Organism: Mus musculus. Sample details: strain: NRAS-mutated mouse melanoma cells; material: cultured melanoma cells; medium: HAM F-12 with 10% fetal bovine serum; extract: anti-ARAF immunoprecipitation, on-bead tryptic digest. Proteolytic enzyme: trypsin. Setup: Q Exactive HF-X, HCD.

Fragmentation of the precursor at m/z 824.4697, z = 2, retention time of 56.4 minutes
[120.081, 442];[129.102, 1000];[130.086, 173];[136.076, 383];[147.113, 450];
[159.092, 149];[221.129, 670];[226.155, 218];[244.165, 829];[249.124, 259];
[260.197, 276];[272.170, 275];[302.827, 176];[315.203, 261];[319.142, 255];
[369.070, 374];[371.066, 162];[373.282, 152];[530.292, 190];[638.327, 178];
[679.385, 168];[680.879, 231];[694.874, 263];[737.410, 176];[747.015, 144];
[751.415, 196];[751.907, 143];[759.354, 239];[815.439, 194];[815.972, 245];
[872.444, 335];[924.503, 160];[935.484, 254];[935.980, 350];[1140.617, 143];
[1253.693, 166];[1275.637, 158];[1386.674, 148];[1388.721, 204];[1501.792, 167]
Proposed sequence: TFEELRLKEELLK - 90%
Chemical formula: C75H126N18O23 | Theoretical neutral mass: 1646.9243 Da | Mass error: +0.3 ppm | Backbone bonds with an ion: 4 of 12 | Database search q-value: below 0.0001 | Precursor neutral mass: 1646.925 Da | Residues whose order the peaks leave open: T1-F2, E3-E10
Assigned peaks:
| m/z | ion |
|---|---|
| 120.081 | immonium F |
| 129.102 | y1-H2O |
| 130.086 | y1-NH3 |
| 147.113 | y1 |
| 221.129 | a2 |
| 249.124 | b2 |
| 260.197 | y2 |
| 373.282 | y3 |
| 638.327 | b10(2+) |
| 694.874 | b11(2+) |
| 751.415 | b12(2+) |
| 759.354 | b6-NH3 |
| 815.972 | precursor-NH3(2+) |
| 872.444 | b7-NH3 |
| 1275.637 | b10 |
| 1388.721 | b11 |